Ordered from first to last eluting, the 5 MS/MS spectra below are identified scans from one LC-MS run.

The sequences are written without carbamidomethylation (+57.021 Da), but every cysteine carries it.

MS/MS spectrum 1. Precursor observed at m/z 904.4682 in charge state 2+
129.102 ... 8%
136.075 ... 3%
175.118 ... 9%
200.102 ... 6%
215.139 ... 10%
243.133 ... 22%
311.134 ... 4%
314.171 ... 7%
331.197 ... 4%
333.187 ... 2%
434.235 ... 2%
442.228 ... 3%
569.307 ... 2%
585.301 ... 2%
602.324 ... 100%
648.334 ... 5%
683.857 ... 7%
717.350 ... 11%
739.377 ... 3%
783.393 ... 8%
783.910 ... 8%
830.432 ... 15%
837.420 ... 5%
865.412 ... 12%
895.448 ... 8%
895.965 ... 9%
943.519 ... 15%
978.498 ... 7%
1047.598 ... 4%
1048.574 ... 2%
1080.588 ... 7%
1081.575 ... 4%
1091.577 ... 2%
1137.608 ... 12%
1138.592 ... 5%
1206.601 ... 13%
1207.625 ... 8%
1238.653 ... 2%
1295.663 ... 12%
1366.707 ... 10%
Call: LEAQAGTGHIIDPATSAR (very strong)
Monoisotopic mass: 1806.9224 Da
Neutral mass: 1806.922 Da
Matched peaks:
175.118 → y(1)
333.187 → y(3)
434.235 → y(4)
602.324 → y(6)
717.350 → y(7)
830.432 → y(8)
943.519 → y(9)
1080.588 → y(10)
1137.608 → y(11)
569.307 → y(11)++
1238.653 → y(12)
1295.663 → y(13)
648.334 → y(13)++
1366.707 → y(14)
683.857 → y(14)++
783.393 → y(16)++
243.133 → b(2)
314.171 → b(3)
442.228 → b(4)
865.412 → b(9)
978.498 → b(10)
1091.577 → b(11)
1206.601 → b(12)
585.301 → y(6)-NH3
739.377 → y(15)-NH3++
215.139 → a(2)
837.420 → a(9)
895.448 → precursor-H2O++
895.965 → precursor-NH3++
200.102 → int(AQ)

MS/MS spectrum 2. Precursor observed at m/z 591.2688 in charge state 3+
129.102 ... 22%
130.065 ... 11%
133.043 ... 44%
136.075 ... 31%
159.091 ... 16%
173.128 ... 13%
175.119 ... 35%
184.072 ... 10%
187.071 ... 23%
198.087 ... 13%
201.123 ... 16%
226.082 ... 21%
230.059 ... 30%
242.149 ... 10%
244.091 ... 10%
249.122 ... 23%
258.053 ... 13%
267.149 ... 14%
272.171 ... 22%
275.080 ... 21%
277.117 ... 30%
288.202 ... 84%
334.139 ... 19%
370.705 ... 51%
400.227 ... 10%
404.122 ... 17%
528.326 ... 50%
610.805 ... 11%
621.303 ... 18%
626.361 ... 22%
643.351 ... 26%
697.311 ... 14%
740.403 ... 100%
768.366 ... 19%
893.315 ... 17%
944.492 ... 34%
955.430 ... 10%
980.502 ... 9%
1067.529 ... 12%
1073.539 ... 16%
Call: CNEFFEGFPDKQPR selected as M+1 (strong)
Monoisotopic mass: 1769.7832 Da
Neutral mass: 1770.785 Da (M+1 peak)
Matched peaks:
175.119 → y(1)
272.171 → y(2)
400.227 → y(3)
528.326 → y(4)
643.351 → y(5)
740.403 → y(6)
370.705 → y(6)++
944.492 → y(8)
1073.539 → y(9)
610.805 → y(10)++
275.080 → b(2)
404.122 → b(3)
258.053 → b(2)-NH3
133.043 → a(1)
187.071 → int(EG)
226.082 → int(NE-H2O)
244.091 → int(NE)
249.122 → int(EF-CO)
277.117 → int(EF)
334.139 → int(FEG)

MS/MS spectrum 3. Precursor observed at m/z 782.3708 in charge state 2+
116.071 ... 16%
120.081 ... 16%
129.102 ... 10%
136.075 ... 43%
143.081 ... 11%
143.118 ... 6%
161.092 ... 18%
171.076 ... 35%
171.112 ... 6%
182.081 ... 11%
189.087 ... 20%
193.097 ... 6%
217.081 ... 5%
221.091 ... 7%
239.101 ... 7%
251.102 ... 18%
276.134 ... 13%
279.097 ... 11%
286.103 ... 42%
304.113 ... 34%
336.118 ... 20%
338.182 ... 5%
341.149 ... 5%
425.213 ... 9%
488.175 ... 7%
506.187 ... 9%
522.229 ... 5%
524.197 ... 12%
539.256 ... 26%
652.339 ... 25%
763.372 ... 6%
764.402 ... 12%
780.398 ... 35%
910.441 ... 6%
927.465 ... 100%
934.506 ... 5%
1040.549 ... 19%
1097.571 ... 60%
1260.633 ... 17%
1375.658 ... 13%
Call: STDYGIFQINSRY (very strong)
Monoisotopic mass: 1562.7365 Da
Neutral mass: 1562.727 Da
Matched peaks:
182.081 → y(1)
338.182 → y(2)
425.213 → y(3)
539.256 → y(4)
652.339 → y(5)
780.398 → y(6)
927.465 → y(7)
1040.549 → y(8)
1097.571 → y(9)
1260.633 → y(10)
1375.658 → y(11)
189.087 → b(2)
304.113 → b(3)
524.197 → b(5)
522.229 → y(4)-NH3
763.372 → y(6)-NH3
910.441 → y(7)-NH3
171.076 → b(2)-H2O
286.103 → b(3)-H2O
506.187 → b(5)-H2O
161.092 → a(2)
143.118 → int(GI-CO)
171.112 → int(GI)
193.097 → int(YG-CO)
217.081 → int(TD)
221.091 → int(YG)
251.102 → int(DY-CO)
276.134 → int(FQ)
279.097 → int(DY)
336.118 → int(DYG)
120.081 → imm. F
136.075 → imm. Y

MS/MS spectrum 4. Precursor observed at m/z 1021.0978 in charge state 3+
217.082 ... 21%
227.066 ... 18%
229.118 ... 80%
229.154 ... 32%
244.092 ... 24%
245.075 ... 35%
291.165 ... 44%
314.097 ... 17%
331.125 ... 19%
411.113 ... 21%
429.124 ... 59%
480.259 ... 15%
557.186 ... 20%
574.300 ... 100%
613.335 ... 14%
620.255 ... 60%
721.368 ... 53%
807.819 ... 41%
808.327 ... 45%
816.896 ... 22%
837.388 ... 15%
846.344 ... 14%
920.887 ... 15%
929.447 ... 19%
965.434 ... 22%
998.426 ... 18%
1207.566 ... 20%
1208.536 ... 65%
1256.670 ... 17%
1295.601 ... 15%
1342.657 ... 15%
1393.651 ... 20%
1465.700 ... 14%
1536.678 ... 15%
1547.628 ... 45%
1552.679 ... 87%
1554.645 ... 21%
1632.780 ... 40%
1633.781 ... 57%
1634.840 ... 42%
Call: EDSDAGASNEYDSSPAAWNKEDFPWSGK selected as M+1 (strong); EDSDAGASN[Deamidated]EYDSSPAAWNKEDFPWSGK (very weak)
Deamidation and a 13C precursor both add about 1 Da.
Monoisotopic mass: 3059.2693 Da
Neutral mass: 3060.272 Da (M+1 peak)
Matched peaks (best match):
291.165 → y(3)
574.300 → y(5)
721.368 → y(6)
965.434 → y(8)
1207.566 → y(10)
1393.651 → y(11)
1632.780 → y(14)
816.896 → y(14)++
245.075 → b(2)
227.066 → b(2)-H2O
314.097 → b(3)-H2O
429.124 → b(4)-H2O
557.186 → b(6)-H2O
217.082 → a(2)
244.092 → int(DAG)
331.125 → int(SNE)
1633.781 → y(14) isotope

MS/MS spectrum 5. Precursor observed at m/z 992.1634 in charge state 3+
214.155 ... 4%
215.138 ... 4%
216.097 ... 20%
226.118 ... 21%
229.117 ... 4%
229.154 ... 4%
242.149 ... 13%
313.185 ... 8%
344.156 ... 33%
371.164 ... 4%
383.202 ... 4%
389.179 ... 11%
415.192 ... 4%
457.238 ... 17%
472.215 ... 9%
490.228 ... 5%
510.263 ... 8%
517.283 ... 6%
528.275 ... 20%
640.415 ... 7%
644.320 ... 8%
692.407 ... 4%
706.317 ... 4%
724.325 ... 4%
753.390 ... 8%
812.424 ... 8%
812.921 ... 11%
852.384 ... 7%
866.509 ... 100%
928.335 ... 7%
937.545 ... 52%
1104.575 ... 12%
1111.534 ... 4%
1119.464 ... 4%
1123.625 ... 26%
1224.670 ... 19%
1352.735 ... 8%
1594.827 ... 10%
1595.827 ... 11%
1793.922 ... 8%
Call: SQQLAPQYTYAQGGQQTWAPERPLVGV selected as M+1 (strong)
Monoisotopic mass: 2972.4781 Da
Neutral mass: 2973.468 Da (M+1 peak)
Matched peaks:
640.415 → y(6)
866.509 → y(8)
937.545 → y(9)
1123.625 → y(10)
1224.670 → y(11)
1352.735 → y(12)
1594.827 → y(15)
1793.922 → y(17)
216.097 → b(2)
344.156 → b(3)
457.238 → b(4)
528.275 → b(5)
753.390 → b(7)
510.263 → b(5)-H2O
214.155 → int(QL-CO)
226.118 → int(PQ)
242.149 → int(QL)
313.185 → int(QLA)
371.164 → int(QGGQ)
383.202 → int(PER)
389.179 → int(PQY)
415.192 → int(GQQT)
490.228 → int(PQYT)
692.407 → int(PERPLV)
724.325 → int(PQYTYA)
1595.827 → y(15) isotope

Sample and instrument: Organism of origin: Homo sapiens. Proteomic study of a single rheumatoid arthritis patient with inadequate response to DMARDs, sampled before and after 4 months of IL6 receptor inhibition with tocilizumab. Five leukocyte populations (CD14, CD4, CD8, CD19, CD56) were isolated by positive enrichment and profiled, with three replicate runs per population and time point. Conditions of this sample: clinical group: rheumatoid arthritis; material: CD14+ monocytes; treatment: tocilizumab; time: 4 months; method: LC-MS/MS Q Exactive. Fragmentation | HCD.